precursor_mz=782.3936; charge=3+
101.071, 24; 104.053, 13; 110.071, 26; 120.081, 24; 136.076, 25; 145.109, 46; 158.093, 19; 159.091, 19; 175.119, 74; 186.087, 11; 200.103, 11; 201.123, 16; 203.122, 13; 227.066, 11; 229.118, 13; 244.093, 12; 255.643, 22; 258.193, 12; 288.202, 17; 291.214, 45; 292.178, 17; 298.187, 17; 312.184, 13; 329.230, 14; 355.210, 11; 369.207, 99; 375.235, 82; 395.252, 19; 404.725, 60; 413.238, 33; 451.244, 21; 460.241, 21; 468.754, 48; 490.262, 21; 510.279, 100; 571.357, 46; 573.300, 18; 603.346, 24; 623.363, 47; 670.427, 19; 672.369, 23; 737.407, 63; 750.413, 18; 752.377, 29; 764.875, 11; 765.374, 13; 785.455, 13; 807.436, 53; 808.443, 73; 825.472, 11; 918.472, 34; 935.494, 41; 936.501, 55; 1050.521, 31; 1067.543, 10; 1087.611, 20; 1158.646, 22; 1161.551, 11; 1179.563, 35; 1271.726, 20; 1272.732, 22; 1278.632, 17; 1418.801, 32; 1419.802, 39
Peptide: [iTRAQ4plex]-LHDINAQMVEDQGFLDSLR
Match confidence: 99%
PTMs: an iTRAQ 4-plex tag on the N-terminus | Formula: C98[13C]3H161N28[15N]O33S | Calculated mass: 2344.1603 Da | Bond coverage: 18 of 18 | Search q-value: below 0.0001 | Protein match: AP-2 complex subunit beta (Ap2b1, Q9DBG3) | Species: Mus musculus
Fragment annotation: 510.279: b3, 369.207: b5++, 375.235: y3, 175.119: y1, 808.443: b6, 737.407: b5, 404.725: b6++, 936.501: b7, 807.436: y7, 468.754: b7++, 623.363: b4, 145.109: tag ion, 935.494: y8, 1179.563: y10, 918.472: y8-NH3, 1050.521: y9, 110.071: H immonium, 120.081: F immonium, 101.071: Q immonium, 603.346: y5, 255.643: b3++, 490.262: y4, 460.241: b7-NH3++, 395.252: b2, 158.093: y1-NH3, 750.413: y6, 1278.632: y11, 288.202: y2, 201.123: internal-SL, 312.184: b4++, 229.118: internal-DI, 104.053: M immonium, 244.093: internal-DQ, 258.193: b1, 200.103: internal-AQ, 1161.551: y10-H2O, 186.087: internal-NA, 1067.543: b8

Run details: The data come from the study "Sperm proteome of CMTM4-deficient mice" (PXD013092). The sample material stems from Mus musculus. Recorded for this sample: material: sperm; itraq mix: Cmtm4 knockout and wild type. Protease used: trypsin. Measurements were performed with Q Exactive as the instrument.